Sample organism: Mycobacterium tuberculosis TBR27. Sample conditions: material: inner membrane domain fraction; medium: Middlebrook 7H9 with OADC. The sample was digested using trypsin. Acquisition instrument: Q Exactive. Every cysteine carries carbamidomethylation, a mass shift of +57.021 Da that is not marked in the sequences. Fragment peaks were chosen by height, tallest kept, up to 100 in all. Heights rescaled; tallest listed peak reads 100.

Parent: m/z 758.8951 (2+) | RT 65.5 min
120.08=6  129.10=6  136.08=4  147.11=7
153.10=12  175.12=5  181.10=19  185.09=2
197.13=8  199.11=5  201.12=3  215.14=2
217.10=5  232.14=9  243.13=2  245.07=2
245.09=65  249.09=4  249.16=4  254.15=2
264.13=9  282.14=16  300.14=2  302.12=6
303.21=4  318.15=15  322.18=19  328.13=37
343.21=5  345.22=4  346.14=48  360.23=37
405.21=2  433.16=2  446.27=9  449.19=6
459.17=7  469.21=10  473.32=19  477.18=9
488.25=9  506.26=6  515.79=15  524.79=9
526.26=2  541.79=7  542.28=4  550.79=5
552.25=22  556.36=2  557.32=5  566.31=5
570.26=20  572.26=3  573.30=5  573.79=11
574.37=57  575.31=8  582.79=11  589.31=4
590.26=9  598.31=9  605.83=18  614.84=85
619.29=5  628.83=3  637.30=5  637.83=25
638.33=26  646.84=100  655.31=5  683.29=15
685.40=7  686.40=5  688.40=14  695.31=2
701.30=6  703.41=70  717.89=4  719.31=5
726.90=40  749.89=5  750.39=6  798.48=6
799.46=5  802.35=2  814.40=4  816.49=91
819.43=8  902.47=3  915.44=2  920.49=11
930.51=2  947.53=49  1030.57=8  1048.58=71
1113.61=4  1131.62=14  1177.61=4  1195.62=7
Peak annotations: y1 +K 147.11 | y2 +R 303.21 | y3 +G 360.23 | y4 +I 473.32 | y5 +T 574.37 | y6 +E 703.41 | y7 +L 816.49 | y8 +M 947.53 | y9 +T 1048.58 | y9++ 524.79 | y10 +M[Oxidation] 1195.62 | y10++ 598.31 | y11++ +P 646.84 | b3 +[Gln->pyro-Glu]-QLP 322.18 | b4 +M[Oxidation] 469.21 | b5 +T 570.26 | b6 +M 701.30 | y1-H2O 129.10 | y3-NH3 343.21 | y5-H2O 556.36 | y6-H2O 685.40 | y7-H2O 798.48 | y7-NH3 799.46 | y8-NH3 930.51 | y9-H2O 1030.57 | y9-H2O++ 515.79 | y10-CH4SO 1131.62 | y10-H2O 1177.61 | y10-CH4SO++ 566.31 | y10-H2O++ 589.31 | y11-CH4SO++ 614.84 | y11-H2O++ 637.83 | b4-CH4SO 405.21 | b5-CH4SO 506.26 | b5-H2O 552.25 | b6-CH4SO 637.30 | b6-H2O 683.29 | b7-CH4SO 750.39 | a2 197.13 | parent-CH4SO++ 726.90 | parent-H2O++ 749.89 | internal TI 215.14 | internal PM[Oxidation]-CO 217.10 | internal LE 243.13 | internal PM[Oxidation] 245.09 | internal M[Oxidation]T 249.09 | internal PM[Oxidation]T-H2O 328.13 | internal PM[Oxidation]T 346.14 | internal PM[Oxidation]TM 477.18 | internal PM[Oxidation]TML 590.26 | internal PM[Oxidation]TMLE 719.31 | y11-H2O++ M+1 638.33 | y6-H2O M+1 686.40
Peptide: [Gln->pyro-Glu]-QLPM[Oxidation]TMLETIGRK
Reliability: very strong, 99%
Modifications: cyclisation to pyroglutamate on the N-terminus and oxidation on M4
Elemental formula: C65H113N17O20S2
Monoisotopic mass: 1515.7789 Da
Precursor error: -2.2 ppm
Matched intensity: 78%
Precursor neutral mass: 1515.776 Da